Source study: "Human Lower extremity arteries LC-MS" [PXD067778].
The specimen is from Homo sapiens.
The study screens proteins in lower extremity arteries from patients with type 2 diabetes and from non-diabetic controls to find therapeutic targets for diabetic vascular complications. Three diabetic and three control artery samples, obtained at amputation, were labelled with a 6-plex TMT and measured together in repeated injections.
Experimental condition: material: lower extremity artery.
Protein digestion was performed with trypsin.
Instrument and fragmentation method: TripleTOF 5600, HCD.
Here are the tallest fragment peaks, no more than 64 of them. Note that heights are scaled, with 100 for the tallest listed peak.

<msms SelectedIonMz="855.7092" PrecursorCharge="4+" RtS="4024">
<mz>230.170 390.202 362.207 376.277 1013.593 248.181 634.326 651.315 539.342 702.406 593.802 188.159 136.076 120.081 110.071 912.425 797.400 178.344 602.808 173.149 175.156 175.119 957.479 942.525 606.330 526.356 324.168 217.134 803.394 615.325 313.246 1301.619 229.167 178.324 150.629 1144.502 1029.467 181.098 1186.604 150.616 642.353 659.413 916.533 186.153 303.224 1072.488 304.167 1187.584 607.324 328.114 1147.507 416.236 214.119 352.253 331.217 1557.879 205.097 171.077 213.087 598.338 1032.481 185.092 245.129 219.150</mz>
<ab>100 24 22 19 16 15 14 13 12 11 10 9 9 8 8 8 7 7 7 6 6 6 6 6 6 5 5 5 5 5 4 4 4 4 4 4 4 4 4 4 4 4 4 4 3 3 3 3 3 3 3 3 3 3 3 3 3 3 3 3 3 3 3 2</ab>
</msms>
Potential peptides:
1) (tmt)-C(cam)PFPSRPDN(deam)GFVNYPAK(tmt)PTLYYK(tmt) | very likely, 90%
Modified residues: a TMT 6/10/11-plex tag on the N-terminus, carbamidomethylation on C1, deamidation on N9, a TMT 6/10/11-plex tag on K17 and a TMT 6/10/11-plex tag on K23 | Calculated monoisotopic mass: 3418.7993 Da | Backbone bonds with an ion: 9 of 22 | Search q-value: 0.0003 | Protein match: Beta-2-glycoprotein 1 (APOH, P02749) | Location: 205-227 | Measured neutral mass: 3418.808 Da
Labelled peaks:
230.170  tag ion
390.202  b1
362.207  a1
376.277  y1
1013.593  y6
634.326  b3
651.315  b9^2
539.342  y2
702.406  y3
593.802  b8^2
136.076  Imm-Y
120.081  Imm-F
957.479  b6-17
606.330  a3
526.356  internal-PAK(tmt)
1301.619  b9
1186.604  b8
916.533  y5
304.167  internal-GFV
328.114  internal-PDN(deam)